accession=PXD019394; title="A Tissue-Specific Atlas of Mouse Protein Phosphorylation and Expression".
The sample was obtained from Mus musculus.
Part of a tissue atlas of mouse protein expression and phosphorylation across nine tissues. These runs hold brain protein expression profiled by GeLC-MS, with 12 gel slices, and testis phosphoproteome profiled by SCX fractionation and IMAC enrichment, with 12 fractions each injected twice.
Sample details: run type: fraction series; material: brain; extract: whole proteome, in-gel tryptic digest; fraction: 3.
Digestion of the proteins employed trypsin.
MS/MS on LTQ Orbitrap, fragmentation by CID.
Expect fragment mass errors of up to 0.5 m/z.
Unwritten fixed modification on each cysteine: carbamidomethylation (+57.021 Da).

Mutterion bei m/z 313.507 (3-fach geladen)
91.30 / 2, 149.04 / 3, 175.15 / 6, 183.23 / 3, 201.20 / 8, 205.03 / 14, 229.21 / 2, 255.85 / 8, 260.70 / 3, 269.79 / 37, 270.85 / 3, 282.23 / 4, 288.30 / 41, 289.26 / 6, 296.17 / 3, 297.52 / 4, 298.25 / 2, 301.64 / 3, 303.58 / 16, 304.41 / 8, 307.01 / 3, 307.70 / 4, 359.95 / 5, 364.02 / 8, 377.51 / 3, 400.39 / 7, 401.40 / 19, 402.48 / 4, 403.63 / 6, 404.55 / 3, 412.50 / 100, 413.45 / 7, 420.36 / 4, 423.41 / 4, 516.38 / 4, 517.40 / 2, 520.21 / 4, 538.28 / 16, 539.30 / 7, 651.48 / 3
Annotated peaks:
- y1 +R, 175.15
- y2 +L, 288.30
- y3 +L, 401.40
- y6++ +ERH, 412.50
- b4, 538.28
- b5 +L, 651.48
- b3++ or y3++, 201.20
- b4++ or y4++, 269.79
- y3 13C, 402.48
- b4 13C, 539.30
Proposed peptides:
1. DERHLLR	likely, 75%
2. other	unlikely, 25%
Measured neutral mass: 937.499 Da